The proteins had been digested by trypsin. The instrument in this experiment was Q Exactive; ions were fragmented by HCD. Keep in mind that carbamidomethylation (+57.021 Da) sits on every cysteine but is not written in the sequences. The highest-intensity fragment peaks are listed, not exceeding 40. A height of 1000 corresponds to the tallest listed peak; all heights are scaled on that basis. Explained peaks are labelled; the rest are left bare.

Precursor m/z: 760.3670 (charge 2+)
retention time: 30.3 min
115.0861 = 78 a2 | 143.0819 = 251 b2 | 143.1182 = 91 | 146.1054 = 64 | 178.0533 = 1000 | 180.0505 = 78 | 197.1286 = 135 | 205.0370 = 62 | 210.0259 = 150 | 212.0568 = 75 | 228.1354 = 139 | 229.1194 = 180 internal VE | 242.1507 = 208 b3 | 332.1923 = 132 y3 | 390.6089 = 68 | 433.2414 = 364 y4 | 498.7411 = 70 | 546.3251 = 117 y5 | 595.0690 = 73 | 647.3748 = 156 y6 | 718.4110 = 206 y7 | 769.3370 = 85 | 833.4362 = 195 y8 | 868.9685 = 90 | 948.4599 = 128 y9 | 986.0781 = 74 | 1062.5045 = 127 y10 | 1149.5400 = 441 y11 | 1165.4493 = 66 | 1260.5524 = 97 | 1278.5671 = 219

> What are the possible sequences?
AAVESNDDATITNAK
Probability: 0.99

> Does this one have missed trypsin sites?
No site was missed.

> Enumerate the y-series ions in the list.
y3, y4, y5, y6, y7, y8, y9, y10 and y11.

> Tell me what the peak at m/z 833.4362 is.
Peak at m/z 833.4362, assigned y8: the last 8 residues (DATITNAK), charge 1+.

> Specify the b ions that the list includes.
b2 and b3.